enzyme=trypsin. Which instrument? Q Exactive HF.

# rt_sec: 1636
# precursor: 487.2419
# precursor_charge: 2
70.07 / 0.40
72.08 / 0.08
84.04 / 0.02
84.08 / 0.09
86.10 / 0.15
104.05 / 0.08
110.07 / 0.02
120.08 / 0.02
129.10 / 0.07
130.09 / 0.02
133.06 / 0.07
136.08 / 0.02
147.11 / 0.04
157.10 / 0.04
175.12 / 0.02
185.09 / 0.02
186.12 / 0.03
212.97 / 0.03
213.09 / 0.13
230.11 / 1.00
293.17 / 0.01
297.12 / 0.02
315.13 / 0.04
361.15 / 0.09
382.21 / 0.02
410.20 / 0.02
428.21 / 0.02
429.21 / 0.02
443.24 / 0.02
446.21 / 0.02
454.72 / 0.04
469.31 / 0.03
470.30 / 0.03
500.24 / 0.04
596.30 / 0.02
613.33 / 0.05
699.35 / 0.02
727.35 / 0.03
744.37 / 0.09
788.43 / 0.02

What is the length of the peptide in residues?
It has 9 residues.

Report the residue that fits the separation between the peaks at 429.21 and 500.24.
The gap amounts to 71.03; the matching residue is alanine (A) at residue mass 71.04.

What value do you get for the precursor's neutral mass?
That works out to 972.469 Da: (m/z − 1.00728) × 2.

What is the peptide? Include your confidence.
1. GKENALMPN (prob. 0.99)

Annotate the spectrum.
70.07 is imm. P; 84.04 is imm. E-18; 84.08 is imm. K-17; 86.10 is imm. L/I; 104.05 is imm. M; 133.06 is y1; 186.12 is b2; 213.09 is y2-17; 230.11 is y2; 297.12 is internal ENA-18; 315.13 is internal ENA; 361.15 is y3; 428.21 is internal ENAL; 429.21 is b4; 500.24 is b5; 596.30 is b6-17; 613.33 is b6; 727.35 is b7-17; 744.37 is b7

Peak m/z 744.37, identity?
The ion at m/z 744.37 is b7, corresponding to the first 7 residues (GKENALM), charge 1+.

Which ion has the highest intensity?
m/z 230.11 represents y2, namely the last 2 residues (PN), charge 1+.

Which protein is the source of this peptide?
Fumarylacetoacetase (FAH, A5PKH3), residues 143 to 151 (other genes whose proteins hold it: 1).

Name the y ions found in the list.
y1, y2 and y3.